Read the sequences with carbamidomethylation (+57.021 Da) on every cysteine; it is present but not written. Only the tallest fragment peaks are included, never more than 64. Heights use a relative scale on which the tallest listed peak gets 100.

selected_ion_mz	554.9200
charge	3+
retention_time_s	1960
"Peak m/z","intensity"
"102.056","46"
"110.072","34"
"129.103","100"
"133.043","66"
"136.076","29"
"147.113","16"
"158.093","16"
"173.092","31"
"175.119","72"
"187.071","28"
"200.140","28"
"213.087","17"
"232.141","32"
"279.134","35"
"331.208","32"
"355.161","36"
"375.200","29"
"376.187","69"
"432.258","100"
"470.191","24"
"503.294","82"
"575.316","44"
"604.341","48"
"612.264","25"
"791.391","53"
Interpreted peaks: 175.119 (y1), 232.141 (y2), 331.208 (y3), 432.258 (y4), 503.294 (y5), 604.341 (y6), 213.087 (b2), 470.191 (b4), 612.264 (b6), 158.093 (y1-NH3), 173.092 (int AT), 187.071 (int GE), 355.161 (int PEQ), 102.056 (imm. E), 133.043 (imm. C(cam))
Best match: DPEQAATGECTATVGR
Match confidence: very high
Modified residues: only the fixed ones
Elemental formula: C65H107N21O28S
Bonds covered: 9 of 15
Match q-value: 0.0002
Taxon: Equus caballus
Neutral mass: 1661.738 Da
Order not fixed by the main ion series: D1-P2, E3-Q4, T7-C10

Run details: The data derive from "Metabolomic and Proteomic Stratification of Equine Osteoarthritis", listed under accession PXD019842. Derived from Equus caballus. Proteolytic enzyme: trypsin. The instrument in this experiment was Q Exactive.